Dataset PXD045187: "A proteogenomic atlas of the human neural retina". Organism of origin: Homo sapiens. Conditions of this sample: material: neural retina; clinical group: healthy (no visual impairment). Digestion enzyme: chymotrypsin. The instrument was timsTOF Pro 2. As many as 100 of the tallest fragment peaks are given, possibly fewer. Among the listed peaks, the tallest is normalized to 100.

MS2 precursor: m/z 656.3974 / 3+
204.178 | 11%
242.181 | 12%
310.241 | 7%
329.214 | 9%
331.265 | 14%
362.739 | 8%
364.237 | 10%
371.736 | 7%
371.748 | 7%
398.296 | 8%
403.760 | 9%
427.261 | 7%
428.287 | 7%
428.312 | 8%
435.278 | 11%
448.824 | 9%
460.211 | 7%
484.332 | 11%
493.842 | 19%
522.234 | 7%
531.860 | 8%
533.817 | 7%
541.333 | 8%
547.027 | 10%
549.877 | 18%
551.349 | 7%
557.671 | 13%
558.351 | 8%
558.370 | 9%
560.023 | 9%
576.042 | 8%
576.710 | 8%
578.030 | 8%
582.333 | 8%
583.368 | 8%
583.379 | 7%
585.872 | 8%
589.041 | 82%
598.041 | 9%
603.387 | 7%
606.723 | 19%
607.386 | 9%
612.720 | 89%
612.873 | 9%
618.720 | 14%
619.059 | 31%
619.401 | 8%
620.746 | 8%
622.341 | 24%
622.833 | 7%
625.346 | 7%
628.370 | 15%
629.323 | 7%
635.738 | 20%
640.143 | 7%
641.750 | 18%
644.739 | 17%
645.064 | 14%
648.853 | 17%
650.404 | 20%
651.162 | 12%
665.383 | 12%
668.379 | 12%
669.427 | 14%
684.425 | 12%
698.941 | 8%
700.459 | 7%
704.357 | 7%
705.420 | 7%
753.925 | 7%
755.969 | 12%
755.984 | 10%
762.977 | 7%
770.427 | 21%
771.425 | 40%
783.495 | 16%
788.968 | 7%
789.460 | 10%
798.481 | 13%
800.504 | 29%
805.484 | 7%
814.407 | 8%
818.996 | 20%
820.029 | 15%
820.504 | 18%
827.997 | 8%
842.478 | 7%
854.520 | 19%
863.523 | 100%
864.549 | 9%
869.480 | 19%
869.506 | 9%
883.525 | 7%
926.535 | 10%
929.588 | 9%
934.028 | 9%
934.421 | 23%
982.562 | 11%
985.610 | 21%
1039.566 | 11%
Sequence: LQSKNAGAVIGKGGKNIKAL (99%)
Monoisotopic mass: 1966.1687 Da
Precursor error: +0.8 ppm
Intensity explained: 29%
Bonds covered: 12 of 19
From protein: Heterogeneous nuclear ribonucleoprotein K (HNRNPK, P61978)
Observed mass: 1966.170 Da
Residues the ladder does not order: L1-Q2, A6-A8, G14-K15, N16-I17, K18-L20
Assignments: int. KNIK = 484.33 | y5-NH3 = 541.33 | y11++ = 549.88 | y5 = 558.37 | b13++ = 612.87 | b6-NH3 = 625.35 | parent-H2O+++ = 650.40 | y6-NH3 = 669.43 | y15++ = 698.94 | b15++ = 705.42 | b16-NH3++ = 753.93 | y16++ = 755.97 | b8 = 770.43 | y8-NH3 = 783.50 | y8 = 800.50 | b17++ = 819.00 | y17++ = 820.03 | y18-H2O++ = 854.52 | y18++ = 863.52 | b9 = 869.48 | b10 = 982.56 | y10 = 985.61 | b11 = 1039.57